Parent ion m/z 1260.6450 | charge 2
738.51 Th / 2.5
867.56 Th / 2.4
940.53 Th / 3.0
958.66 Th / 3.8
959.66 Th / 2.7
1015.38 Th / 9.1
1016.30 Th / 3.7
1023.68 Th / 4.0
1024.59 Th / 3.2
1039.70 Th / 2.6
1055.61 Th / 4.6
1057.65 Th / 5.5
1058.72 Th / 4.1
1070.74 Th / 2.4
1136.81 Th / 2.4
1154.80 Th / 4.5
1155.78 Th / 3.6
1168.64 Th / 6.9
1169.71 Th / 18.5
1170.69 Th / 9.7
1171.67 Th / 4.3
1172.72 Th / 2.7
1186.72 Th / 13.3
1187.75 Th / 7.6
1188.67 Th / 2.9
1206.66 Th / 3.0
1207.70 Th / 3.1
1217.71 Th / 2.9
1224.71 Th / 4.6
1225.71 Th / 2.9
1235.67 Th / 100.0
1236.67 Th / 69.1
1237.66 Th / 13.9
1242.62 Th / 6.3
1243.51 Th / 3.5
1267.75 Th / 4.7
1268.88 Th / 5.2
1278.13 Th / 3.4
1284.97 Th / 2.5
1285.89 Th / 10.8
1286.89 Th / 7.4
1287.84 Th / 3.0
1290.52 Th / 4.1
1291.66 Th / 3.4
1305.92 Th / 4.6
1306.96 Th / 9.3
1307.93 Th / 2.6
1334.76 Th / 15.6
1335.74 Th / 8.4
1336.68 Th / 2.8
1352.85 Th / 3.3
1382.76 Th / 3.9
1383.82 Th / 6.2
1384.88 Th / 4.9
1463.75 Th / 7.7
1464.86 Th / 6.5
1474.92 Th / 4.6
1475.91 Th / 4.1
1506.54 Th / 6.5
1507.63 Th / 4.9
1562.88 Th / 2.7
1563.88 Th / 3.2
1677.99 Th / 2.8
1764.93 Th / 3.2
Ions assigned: 738.51 [b7-H2O], 940.53 [b9-H2O], 958.66 [b9], 959.66 [b9 M+1], 1024.59 [y12], 1039.70 [b10-H2O], 1057.65 [b10], 1058.72 [b10 M+1], 1168.64 [b11-H2O], 1169.71 [b11-NH3], 1170.69 [b11-NH3 M+1], 1186.72 [b11], 1187.75 [b11 M+1], 1217.71 [y15-H2O], 1235.67 [y15], 1236.67 [y15 M+1], 1267.75 [b12-H2O], 1285.89 [b12], 1286.89 [b12 M+1], 1334.76 [y16], 1335.74 [y16 M+1], 1382.76 [b13], 1463.75 [y17], 1464.86 [y17 M+1], 1562.88 [y18], 1563.88 [y18 M+1], 1677.99 [y19], 1764.93 [y20]
Putative peptide: VVLMTVLSDVEVPGGGGGGGGPSEPPR (prob. 90%)
Modifications: none
Molecular formula: C108H178N30O37S
Calculated monoisotopic mass: 2519.2690 Da
Precursor error: +2.6 ppm
Backbone bonds with an ion: 8 of 26
Neutral mass: 2519.275 Da
Order not shown by the fragments: V1-L7, G16-R27

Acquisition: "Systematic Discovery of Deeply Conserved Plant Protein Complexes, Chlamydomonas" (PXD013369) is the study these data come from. Sample species: Chlamydomonas reinhardtii. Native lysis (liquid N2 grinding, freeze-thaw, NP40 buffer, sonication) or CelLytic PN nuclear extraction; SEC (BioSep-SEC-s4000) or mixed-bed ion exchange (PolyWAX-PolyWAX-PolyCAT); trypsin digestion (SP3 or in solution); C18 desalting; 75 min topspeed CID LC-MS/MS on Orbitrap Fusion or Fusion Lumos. Sample details: run type: fraction series; strain: UTEX 2337 (cell wall-less); material: whole cells; extract: nuclear extract (CelLytic PN kit); method: size exclusion fractionation (BioSep-SEC-s4000), Orbitrap Fusion; fraction: 27. Enzyme used for proteolysis: trypsin. Fragment masses are of low resolution, good to about 0.5 m/z.